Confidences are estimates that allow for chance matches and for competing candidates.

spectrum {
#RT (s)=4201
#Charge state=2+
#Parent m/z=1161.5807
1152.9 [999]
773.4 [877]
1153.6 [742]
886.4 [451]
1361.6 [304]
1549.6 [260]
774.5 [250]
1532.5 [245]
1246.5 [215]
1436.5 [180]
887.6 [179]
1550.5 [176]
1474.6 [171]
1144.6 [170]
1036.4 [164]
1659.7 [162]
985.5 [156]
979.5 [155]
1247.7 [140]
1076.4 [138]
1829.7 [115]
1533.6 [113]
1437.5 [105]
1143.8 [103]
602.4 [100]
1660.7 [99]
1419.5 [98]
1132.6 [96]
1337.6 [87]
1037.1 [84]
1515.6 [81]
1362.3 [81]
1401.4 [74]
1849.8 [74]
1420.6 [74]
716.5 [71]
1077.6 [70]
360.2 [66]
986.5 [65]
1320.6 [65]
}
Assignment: YSNQGLGQIDNFVIGNEINAR
Certainty: firm, 99%
Mods: none | Explained intensity: 83% | Backbone bonds with an ion: 15 of 20 | Source protein: DUF5722 domain-containing protein (SAMN02745229_02069, A0A1M5Z8L1) | Position in protein: 278-298 | Species: Butyrivibrio fibrisolvens | Precursor neutral mass: 2321.147 Da | Order taken from the database: Y1-S2, G5-L6, G7-Q8, N19-R21
Fragment annotation: y(3) (360.2), y(5) (602.4), y(6) (716.5), y(7) (773.4), y(7) isotope (774.5), y(8) (886.4), y(8) isotope (887.6), y(18)++ (979.5), y(9) (985.5), y(9) isotope (986.5), y(19)++ (1036.4), b(10) (1076.4), b(10) isotope (1077.6), y(10) (1132.6), parent-H2O++ (1152.9), y(11) (1246.5), y(11) isotope (1247.7), b(12)-NH3 (1320.6), b(12) (1337.6), y(12) (1361.6), b(13)-NH3 (1419.5), b(13)-NH3 isotope (1420.6), b(13) (1436.5), b(13) isotope (1437.5), y(13) (1474.6), b(14)-NH3 (1532.5), b(14)-NH3 isotope (1533.6), b(14) (1549.6), b(14) isotope (1550.5), y(15) (1659.7), y(15) isotope (1660.7), y(17) (1829.7), b(17) (1849.8)

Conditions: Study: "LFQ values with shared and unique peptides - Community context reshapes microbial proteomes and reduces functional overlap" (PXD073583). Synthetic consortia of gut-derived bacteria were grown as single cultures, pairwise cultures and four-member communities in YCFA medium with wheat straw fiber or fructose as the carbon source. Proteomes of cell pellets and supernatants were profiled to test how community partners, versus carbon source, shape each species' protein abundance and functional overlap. Proteolytic enzyme: trypsin. For these spectra the fragmentation method was CID. Expect fragment mass errors of up to 0.5 m/z.